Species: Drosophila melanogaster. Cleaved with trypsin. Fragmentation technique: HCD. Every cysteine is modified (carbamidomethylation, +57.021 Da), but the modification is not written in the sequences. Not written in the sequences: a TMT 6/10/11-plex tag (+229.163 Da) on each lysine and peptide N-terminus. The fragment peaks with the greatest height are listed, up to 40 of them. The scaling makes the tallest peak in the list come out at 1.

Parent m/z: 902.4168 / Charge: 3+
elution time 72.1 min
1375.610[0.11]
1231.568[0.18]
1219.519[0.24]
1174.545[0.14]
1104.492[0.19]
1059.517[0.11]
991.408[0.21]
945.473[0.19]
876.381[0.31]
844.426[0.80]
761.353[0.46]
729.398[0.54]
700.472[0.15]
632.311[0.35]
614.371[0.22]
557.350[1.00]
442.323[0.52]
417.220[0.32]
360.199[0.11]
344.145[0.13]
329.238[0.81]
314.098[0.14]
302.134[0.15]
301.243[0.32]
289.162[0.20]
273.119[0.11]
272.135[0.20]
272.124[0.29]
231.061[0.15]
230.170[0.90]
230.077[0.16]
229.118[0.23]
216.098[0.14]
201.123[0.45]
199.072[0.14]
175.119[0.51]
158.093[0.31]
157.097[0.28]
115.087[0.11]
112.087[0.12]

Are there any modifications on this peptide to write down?
No, nothing to report.

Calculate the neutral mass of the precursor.
M = (m/z − 1.00728) × 3 = 2704.229 Da.

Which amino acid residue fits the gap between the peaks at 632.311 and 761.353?
Taking the difference yields 129.042, in agreement with glutamate (E), residue mass 129.043.

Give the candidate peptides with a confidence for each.
* VLDGDDTNDGVGVDLDDESQGAGGR: 99%

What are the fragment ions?
immonium R-NH3 112.09; internal GV 157.10; y1-NH3 158.09; y1 175.12; internal LD-CO 201.12; internal TN 216.10; internal LD 229.12; internal ND 230.08; intact tag 230.17; internal DD 231.06; internal DGV 272.12; y3-NH3 272.14; internal SQG 273.12; y3 289.16; a1 301.24; b1 329.24; internal DLD 344.15; y4 360.20; y5 417.22; b2 442.32; b3 557.35; b4 614.37; y7 632.31; b5 729.40; y8 761.35; b6 844.43; y9 876.38; b7 945.47; y10 991.41; b8 1059.52; y11 1104.49; b9 1174.55; y12 1219.52; b10 1231.57; y14 1375.61

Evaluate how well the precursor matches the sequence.
The mass error is +0.8 ppm, as the calculated m/z is 902.4160.

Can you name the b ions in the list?
b1, b2, b3, b4, b5, b6, b7, b8, b9 and b10.

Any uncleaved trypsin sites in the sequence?
Missed cleavages: none.

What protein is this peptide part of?
Amun, isoform A (Amun, Q9VYV4), residues 244 to 268.